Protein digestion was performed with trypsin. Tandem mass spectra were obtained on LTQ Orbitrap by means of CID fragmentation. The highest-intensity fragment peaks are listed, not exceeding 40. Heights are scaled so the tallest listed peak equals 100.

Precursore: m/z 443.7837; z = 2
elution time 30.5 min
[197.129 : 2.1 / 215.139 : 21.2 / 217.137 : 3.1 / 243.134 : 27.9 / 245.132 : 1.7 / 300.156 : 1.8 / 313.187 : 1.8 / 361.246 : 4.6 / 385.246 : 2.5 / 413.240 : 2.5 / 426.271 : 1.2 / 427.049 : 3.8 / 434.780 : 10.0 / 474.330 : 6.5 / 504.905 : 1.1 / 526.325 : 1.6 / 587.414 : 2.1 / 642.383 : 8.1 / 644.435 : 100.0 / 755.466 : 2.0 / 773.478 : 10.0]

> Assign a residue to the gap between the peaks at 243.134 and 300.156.
Here the gap is 57.022, a match for glycine (G) with its residue mass of 57.021.

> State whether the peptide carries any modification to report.
Nope.

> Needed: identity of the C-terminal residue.
K (lysine).

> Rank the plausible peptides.
LEGLITIK
Certainty: firm, 99%
Competing matches: -

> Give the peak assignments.
215.139 -> a2 | 243.134 -> b2 | 300.156 -> b3 | 361.246 -> y3 | 385.246 -> a4 | 413.240 -> b4 | 434.780 -> precursor-H2O 2+ | 474.330 -> y4 | 526.325 -> b5 | 587.414 -> y5 | 644.435 -> y6 | 755.466 -> y7-H2O | 773.478 -> y7

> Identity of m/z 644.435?
Peak m/z 644.435 -> y6: the last 6 residues (GLITIK), charge 1+.

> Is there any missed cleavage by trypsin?
No missed cleavages.